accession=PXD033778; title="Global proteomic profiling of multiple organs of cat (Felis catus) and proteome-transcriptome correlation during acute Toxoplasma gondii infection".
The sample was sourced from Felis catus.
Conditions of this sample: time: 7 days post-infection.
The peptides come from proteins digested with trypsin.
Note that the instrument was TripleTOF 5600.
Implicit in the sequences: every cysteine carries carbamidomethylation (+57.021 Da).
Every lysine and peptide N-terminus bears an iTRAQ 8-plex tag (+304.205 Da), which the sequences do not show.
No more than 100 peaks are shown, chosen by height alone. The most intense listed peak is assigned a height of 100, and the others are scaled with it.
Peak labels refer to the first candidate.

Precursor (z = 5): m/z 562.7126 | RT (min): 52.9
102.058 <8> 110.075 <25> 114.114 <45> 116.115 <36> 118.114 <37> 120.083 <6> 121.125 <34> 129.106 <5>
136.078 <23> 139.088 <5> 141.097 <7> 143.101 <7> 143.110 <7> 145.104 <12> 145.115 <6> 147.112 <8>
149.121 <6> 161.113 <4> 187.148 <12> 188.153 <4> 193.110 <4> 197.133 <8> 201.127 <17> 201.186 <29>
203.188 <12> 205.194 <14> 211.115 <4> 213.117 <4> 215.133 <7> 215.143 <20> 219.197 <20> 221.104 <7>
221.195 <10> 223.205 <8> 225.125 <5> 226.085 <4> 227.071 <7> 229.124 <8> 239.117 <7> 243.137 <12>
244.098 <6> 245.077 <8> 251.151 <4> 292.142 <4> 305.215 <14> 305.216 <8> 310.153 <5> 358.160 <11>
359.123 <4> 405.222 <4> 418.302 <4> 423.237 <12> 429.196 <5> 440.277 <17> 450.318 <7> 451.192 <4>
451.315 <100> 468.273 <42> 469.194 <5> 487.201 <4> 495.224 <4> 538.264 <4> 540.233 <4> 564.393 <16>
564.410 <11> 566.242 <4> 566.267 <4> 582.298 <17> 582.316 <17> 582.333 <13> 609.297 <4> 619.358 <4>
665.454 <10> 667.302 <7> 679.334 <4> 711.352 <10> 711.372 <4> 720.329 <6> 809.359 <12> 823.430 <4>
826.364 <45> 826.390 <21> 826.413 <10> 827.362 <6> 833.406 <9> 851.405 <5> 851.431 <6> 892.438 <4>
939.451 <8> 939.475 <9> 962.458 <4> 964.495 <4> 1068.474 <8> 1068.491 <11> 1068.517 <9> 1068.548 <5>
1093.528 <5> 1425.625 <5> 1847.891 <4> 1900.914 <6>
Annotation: y1 at 451.315, tag reporter at 114.114, b1 at 468.273, tag reporter at 118.114, tag reporter at 116.115, Y immonium at 136.078, b4 at 826.390, a1 at 440.277, b2 at 582.316, whole tag at 305.215, b4-NH3 at 809.359, internal AIHT at 423.237, y2 at 564.410, internal EDL at 358.160, y3 at 665.454, b3 at 711.352, b5 at 939.475, b6 at 1068.517, b14-H2O at 1900.914, internal HTA at 310.153, internal LEDA at 429.196, b13 at 1847.891, internal NED at 359.123, internal EDLE at 487.201, internal HTA-H2O at 292.142
Likeliest peptide: YNEDLELEDAIHTAILTLK (firm, 99%)
PTMs: only the fixed ones; Theoretical neutral mass: 2808.5370 Da; Precursor mass error: -3.7 ppm; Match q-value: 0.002; Protein: Proteasome subunit alpha type (PSMA2, A0ABI7XCI5); Protein's organism: Felis catus; Measured neutral mass: 2808.527 Da